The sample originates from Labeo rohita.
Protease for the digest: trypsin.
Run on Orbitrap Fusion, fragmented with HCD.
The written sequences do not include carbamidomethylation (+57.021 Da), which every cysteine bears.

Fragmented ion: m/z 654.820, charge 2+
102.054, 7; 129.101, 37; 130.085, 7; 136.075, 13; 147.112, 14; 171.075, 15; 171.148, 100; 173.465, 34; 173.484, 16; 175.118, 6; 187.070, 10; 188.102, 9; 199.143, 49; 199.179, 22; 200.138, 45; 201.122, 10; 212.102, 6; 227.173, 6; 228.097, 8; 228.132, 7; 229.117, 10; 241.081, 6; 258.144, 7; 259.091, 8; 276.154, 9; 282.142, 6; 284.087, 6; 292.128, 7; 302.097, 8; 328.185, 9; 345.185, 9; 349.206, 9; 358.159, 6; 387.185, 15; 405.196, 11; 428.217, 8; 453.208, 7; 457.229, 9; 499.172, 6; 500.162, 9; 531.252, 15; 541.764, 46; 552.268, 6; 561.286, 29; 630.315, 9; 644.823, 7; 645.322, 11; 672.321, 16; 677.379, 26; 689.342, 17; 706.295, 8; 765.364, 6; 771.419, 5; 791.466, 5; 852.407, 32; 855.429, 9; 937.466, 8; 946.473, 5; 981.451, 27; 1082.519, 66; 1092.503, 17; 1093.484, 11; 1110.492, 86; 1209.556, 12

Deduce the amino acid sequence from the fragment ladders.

The neutral mass of the precursor (m/z 654.820, 2+) is 1307.625 Da.

Reading from the C-terminal end, the y series starts at water plus a proton (19.018):
y1 147.112: +128.094 = K
y2 276.154: +129.042 = E
y3 405.196: +129.042 = E
y? 561.286: +156.090 = a mass that would fit R, or G + V
y? 689.342: +128.056 = Q
y? 852.407: +163.065 = Y
y? 981.451: +129.044 = E
y? 1110.492: +129.041 = E
y? 1209.556: +99.064 = V
Gap between the last y ion and the whole peptide (MH+): 99.08 = V

Stepping through the b ions from the N-terminus, beginning from a proton (1.007):
b2 199.143: +198.136 = a mass that would fit V + V
b3 328.185: +129.042 = E
b4 457.229: +129.044 = E

Reading, N- to C-terminus: VVEEYQ[gap 156.090]EEK (unresolved stretches are given as masses).

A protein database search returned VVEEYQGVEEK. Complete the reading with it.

156.090: GV, 156.090 by calculation
Its calculated mass is 1307.625 Da, and the precursor gives 1307.625.

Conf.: 99%
Interpreted peaks: y1 147.112, y2 276.154, y3 405.196, y5 561.286, y6 689.342, y7 852.407, y8 981.451, y9 1110.492, y10 1209.556, b2 199.143, b3 328.185, b4 457.229, y1-18 129.101, y1-17 130.085, y2-18 258.144, y3-18 387.185, y6-17 672.321, a2 171.148, internal VE-28 201.122, internal VE 229.117, internal EE-18 241.081, internal EE 259.091, internal YQ 292.128, internal VEE 358.159, imm(E) 102.054, imm(Y) 136.075